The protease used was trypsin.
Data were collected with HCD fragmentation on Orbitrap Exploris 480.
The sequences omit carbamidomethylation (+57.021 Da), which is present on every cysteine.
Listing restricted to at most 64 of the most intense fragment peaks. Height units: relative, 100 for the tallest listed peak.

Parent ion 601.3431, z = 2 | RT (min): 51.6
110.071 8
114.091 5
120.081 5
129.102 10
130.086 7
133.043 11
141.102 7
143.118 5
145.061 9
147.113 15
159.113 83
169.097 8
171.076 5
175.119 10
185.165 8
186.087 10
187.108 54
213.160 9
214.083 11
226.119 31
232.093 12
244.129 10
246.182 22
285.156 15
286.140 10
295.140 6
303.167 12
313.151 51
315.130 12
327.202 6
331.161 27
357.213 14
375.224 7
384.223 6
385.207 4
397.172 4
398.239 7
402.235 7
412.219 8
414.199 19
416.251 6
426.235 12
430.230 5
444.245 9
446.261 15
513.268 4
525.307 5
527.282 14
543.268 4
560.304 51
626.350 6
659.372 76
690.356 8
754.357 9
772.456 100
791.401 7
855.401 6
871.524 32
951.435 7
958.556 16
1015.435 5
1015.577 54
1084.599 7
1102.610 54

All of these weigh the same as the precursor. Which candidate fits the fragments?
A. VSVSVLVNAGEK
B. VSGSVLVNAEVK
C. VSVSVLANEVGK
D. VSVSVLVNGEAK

The answer is VSGSVLVNAEVK, option B.

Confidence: high
What each peak is: 129.102 (y1-H2O), 130.086 (y1-NH3), 145.061 (int(SG)), 147.113 (y1), 159.113 (a2), 169.097 (b2-H2O), 185.165 (int(VL-CO)), 186.087 (int(NA)), 187.108 (b2), 213.160 (int(VL)), 214.083 (int(SGS-H2O)), 226.119 (b3-H2O), 232.093 (int(SGS)), 244.129 (b3), 246.182 (y2), 285.156 (int(VNA)), 303.167 (a4), 313.151 (b4-H2O), 315.130 (int(NAE)), 327.202 (int(LVN)), 331.161 (b4), 357.213 (y3-H2O), 375.224 (y3), 398.239 (int(LVNA)), 402.235 (a5), 412.219 (b5-H2O), 414.199 (int(VNAE)), 430.230 (b5), 446.261 (y4), 525.307 (b6-H2O), 560.304 (y5), 659.372 (y6), 772.456 (y7), 871.524 (y8), 958.556 (y9), 1015.577 (y10), 1084.599 (y11-H2O), 1102.610 (y11)